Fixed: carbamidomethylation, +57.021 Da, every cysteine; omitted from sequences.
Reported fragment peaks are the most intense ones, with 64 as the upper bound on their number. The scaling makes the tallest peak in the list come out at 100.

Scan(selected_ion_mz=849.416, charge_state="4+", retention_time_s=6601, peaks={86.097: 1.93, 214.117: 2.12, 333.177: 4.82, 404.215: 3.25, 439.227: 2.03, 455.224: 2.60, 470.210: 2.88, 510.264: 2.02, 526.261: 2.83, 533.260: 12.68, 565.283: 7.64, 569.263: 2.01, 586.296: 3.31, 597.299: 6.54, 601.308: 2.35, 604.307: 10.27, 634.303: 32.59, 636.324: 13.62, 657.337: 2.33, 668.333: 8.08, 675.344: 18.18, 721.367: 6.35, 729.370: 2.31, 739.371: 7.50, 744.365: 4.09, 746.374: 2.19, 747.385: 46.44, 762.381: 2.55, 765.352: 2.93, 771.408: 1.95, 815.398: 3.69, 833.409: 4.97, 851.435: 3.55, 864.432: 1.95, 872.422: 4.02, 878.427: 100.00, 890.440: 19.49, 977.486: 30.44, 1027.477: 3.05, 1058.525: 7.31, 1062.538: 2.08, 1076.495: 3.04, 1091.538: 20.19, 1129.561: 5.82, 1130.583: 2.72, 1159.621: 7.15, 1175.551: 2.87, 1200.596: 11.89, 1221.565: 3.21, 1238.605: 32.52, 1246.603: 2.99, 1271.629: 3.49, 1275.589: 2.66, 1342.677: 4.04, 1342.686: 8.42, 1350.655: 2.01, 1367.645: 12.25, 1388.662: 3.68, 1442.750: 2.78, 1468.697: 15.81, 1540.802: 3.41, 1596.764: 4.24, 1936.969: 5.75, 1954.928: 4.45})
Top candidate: FGVSAAAASAGPAAAAAVVEEQTEFNVMLTEAGEK
Assignment confidence: very strong
Close rivals: none
Modifications: none
Molecular formula: C147H232N38O52S
Theoretical neutral mass: 3393.6399 Da
Backbone bonds with an ion: 23 of 34
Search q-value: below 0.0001
Organism: Pseudomonas fluorescens
What each peak is:
878.427 → y8+
747.385 → y7+
634.303 → y6+
1238.605 → y11+
977.486 → y9+
1091.538 → y10+
890.440 → b11+
675.344 → b8+
1468.697 → y13+
533.260 → y5+
1367.645 → y12+
1200.596 → b15+
604.307 → b7+
1058.525 → b13+
1129.561 → b14+
833.409 → b10+
333.177 → y3+
1596.764 → y14+
744.365 → b9-H2O+
1342.677 → b17+
872.422 → b11-H2O+
815.398 → b10-H2O+
1271.629 → b16+
1540.802 → b19+
586.296 → b7-H2O+
404.215 → y4+
1221.565 → y11-NH3+
762.381 → b9+
657.337 → b8-H2O+
729.370 → y7-H2O+
214.117 → internal-NV
86.097 → imm L/I

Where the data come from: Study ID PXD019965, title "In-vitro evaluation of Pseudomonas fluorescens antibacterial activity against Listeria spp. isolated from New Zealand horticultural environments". The sample derives from Pseudomonas fluorescens. Cleaved with trypsin. MS instrument: TripleTOF 6600.